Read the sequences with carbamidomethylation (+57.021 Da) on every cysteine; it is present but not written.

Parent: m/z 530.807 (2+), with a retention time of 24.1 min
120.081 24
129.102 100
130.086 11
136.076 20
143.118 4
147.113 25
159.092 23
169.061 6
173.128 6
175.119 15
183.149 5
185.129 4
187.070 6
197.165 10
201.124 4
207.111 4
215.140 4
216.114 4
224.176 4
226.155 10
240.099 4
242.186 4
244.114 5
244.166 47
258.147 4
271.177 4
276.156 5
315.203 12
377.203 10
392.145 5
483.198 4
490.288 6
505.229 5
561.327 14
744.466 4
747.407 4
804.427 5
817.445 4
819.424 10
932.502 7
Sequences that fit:
  KLFDEIAPK, confident
Elemental formula: C50H81N11O14; Monoisotopic mass: 1059.5964 Da; Matched intensity: 60%; Backbone bonds with an ion: 5 of 8; Order not shown by the fragments: F3-I6
Fragment assignments:
- 120.081: immonium F
- 129.102: y1-H2O
- 130.086: y1-NH3
- 147.113: y1
- 224.176: b2-H2O
- 226.155: y2-H2O
- 242.186: b2
- 244.166: y2
- 315.203: y3
- 392.145: int. FDE
- 505.229: int. LFDE
- 817.445: b7
- 819.424: y7
- 932.502: y8
Another precursor seems to contribute: EGAGWALTEK (2+), giving b2 187.070, y2 276.156, y3 377.203, y4 490.288, y5 561.327, y6 747.407, y7 804.427

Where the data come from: Enzyme used for proteolysis: trypsin. For these measurements the instrument was Q Exactive HF and fragmentation was done by HCD.